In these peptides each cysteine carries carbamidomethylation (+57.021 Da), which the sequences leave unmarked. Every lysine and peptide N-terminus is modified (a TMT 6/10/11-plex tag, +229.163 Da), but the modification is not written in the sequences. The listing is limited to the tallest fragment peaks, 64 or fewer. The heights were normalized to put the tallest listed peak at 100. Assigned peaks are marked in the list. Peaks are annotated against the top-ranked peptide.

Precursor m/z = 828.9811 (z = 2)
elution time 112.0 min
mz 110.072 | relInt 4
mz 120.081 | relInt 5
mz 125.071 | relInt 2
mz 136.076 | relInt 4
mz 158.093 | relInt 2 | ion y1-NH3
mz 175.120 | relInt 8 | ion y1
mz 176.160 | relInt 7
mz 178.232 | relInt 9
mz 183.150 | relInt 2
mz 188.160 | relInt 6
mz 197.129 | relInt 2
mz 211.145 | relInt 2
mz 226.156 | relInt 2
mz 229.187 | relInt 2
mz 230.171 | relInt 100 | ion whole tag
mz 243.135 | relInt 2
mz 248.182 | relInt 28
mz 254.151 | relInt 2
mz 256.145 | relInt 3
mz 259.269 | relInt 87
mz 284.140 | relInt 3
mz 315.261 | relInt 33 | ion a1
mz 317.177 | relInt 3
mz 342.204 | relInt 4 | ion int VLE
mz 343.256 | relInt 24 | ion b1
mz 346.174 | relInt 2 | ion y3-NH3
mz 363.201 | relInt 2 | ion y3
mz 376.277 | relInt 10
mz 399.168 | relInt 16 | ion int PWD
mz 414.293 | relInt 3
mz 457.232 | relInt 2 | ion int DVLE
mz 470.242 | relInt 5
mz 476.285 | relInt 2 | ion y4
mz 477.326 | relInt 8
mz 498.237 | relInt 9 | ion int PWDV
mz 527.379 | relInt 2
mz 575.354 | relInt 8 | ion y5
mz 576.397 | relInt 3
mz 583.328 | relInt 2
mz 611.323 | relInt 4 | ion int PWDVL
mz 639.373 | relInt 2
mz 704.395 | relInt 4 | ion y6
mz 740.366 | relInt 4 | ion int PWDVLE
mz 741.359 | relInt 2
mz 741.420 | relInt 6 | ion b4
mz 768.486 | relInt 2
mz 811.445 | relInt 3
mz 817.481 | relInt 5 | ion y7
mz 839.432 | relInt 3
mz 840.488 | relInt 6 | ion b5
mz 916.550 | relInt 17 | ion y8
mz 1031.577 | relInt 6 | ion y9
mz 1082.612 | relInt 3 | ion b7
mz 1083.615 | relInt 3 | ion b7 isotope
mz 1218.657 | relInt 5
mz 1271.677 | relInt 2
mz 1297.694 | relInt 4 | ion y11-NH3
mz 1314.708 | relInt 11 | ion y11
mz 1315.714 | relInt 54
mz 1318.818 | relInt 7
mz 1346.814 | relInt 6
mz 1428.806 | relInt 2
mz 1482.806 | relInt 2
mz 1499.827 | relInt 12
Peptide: IPWDVLEVISTR 99%
Formula: C74[13C]4H126N17[15N]O21
Theoretical neutral mass: 1655.9449 Da
Bonds covered: 9 of 11
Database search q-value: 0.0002
Source protein: GMP synthase [glutamine-hydrolyzing] (guaA, P29727)
Residues: 476-487
Protein's organism: Bacillus subtilis
Precursor neutral mass: 1655.948 Da

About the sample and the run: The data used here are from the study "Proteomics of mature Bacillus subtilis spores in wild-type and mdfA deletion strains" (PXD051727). Taxonomy: Bacillus subtilis PY79. Peptides were generated by digestion with trypsin. Analysis was carried out on Orbitrap Fusion.